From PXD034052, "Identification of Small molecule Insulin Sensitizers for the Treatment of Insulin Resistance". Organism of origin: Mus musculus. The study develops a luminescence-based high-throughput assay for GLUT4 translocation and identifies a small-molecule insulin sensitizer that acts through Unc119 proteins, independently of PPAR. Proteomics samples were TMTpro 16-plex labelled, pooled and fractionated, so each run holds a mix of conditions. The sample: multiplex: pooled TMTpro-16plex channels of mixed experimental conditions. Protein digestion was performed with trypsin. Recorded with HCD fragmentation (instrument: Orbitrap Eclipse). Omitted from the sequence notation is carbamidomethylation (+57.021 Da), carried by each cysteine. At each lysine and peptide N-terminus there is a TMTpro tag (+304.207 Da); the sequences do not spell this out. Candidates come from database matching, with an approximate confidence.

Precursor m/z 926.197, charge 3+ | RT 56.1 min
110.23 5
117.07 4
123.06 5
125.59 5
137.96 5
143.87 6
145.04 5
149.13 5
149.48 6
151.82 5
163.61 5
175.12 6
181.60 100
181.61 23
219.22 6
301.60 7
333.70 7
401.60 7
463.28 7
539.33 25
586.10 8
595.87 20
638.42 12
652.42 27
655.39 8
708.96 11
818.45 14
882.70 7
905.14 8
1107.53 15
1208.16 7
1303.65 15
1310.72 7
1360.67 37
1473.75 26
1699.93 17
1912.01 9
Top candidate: GAKPDLILGPVCEYAAAPVAR [firm]
Chemical formula: C113[13C]14H208N28[15N]4O34S
Calculated mass: 2775.5603 Da
Species: Mus musculus
Measured neutral mass: 2775.569 Da
Peaks accounted for: y13 (1360.67) | b7 2+ (652.42) | y14 (1473.75) | b5 2+ (539.33) | b6 2+ (595.87) | y16 (1699.93) | y10 (1107.53) | y12 (1303.65) | y8 (818.45) | b8 2+ (708.96) | y18 (1912.01) | y7 (655.39) | y1 (175.12)